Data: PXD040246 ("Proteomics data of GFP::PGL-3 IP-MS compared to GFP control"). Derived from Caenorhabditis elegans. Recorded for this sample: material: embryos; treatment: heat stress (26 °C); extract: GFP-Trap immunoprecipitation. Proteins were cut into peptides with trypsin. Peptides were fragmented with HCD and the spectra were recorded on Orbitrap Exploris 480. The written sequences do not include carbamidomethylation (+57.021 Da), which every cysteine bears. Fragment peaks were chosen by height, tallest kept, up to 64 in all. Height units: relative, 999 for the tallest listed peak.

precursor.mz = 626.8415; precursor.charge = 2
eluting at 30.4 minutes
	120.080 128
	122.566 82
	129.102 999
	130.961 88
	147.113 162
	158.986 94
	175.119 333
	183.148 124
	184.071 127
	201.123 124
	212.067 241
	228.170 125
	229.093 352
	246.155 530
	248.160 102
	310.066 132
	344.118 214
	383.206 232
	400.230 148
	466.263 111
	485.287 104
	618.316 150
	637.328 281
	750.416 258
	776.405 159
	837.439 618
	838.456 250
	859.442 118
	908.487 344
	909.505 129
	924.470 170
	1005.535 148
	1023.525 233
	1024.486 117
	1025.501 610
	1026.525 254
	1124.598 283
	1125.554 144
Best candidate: KVTSLEEAFTK
Est. probability: 99%
Mods: none; Bonds covered: 7 of 10; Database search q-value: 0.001; Species: Caenorhabditis elegans; Precursor neutral mass: 1251.668 Da
Assignments:
120.080 → F immonium
129.102 → y(1)-H2O
147.113 → y(1)
228.170 → b(2)
248.160 → y(2)
466.263 → y(4)
837.439 → y(7)
924.470 → y(8)
1005.535 → b(9)
1025.501 → y(9)
1124.598 → y(10)